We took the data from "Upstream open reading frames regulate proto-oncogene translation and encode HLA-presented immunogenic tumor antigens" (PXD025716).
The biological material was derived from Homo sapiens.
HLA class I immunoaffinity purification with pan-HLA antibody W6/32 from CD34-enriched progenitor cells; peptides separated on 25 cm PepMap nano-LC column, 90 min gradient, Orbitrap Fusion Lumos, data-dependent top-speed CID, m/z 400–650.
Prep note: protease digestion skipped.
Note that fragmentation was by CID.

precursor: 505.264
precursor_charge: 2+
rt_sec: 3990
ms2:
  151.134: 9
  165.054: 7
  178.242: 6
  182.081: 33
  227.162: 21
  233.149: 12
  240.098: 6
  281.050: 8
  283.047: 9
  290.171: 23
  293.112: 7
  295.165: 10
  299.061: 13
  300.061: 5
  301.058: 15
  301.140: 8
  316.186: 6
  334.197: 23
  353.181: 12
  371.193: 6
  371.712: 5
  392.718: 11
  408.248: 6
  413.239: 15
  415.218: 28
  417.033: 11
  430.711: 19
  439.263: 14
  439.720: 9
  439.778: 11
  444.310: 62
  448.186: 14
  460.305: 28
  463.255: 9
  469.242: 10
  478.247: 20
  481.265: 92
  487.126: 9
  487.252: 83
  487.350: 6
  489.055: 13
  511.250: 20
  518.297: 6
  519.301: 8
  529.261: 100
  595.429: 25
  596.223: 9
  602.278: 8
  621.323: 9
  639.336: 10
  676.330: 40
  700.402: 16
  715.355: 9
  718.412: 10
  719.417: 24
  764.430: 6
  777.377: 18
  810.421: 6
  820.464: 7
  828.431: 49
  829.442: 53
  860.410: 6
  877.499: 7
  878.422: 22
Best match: EQLGTFTTL (confidence 99%)
Theoretical neutral mass: 1008.5128 Da; Protein: Serine/threonine-protein phosphatase 2A 65 kDa regulatory subunit A alpha isoform (PPP2R1A, P30153); Measured neutral mass: 1008.513 Da
Assignments:
mz,ion
233.15,y2
334.20,y3
481.27,y4
639.34,y6
371.19,b3
529.26,b5
676.33,b6
777.38,b7
878.42,b8
316.19,y3-H2O
463.26,y4-H2O
621.32,y6-H2O
240.10,b2-H2O
353.18,b3-H2O
511.25,b5-H2O
860.41,b8-H2O